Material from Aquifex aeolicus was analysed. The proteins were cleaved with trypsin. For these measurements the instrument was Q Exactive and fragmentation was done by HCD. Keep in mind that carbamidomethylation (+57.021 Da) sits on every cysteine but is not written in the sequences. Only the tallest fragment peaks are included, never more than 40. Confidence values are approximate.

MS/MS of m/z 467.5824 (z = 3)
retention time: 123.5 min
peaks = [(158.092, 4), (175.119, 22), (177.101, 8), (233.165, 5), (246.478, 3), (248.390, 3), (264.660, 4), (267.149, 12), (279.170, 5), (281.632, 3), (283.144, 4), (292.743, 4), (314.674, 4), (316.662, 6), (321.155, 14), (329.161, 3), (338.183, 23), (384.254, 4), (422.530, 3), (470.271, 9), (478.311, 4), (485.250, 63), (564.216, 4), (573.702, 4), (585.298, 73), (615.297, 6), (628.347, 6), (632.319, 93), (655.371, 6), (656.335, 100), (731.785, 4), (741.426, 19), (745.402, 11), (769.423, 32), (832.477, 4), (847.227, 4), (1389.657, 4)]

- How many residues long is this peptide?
  Residues: 11.

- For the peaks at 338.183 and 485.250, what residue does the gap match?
  Peak-to-peak difference 147.067; matches phenylalanine (F), residue mass 147.068.

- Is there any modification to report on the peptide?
  The answer is no.

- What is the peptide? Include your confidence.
  1. ARLEDALFFYR (high, 99%)

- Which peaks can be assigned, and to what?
  y1 = 175.119 | y2 = 338.183 | y3 = 485.250 | y4 = 632.319 | y4(2+) = 316.662 | y5 = 745.402 | b4 = 470.271 | b5 = 585.298 | b6 = 656.335 | b7 = 769.423 | y1-NH3 = 158.092 | y2-NH3 = 321.155 | y4-NH3 = 615.297 | a7 = 741.426

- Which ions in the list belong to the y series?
  y1, y2, y3, y4 and y5.

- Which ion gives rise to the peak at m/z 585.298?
  The peak at m/z 585.298 is b5: the first 5 residues (ARLED), charge 1+.

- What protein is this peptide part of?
  Glycine--tRNA ligase beta subunit (glyS, O67898), residues 316 to 326.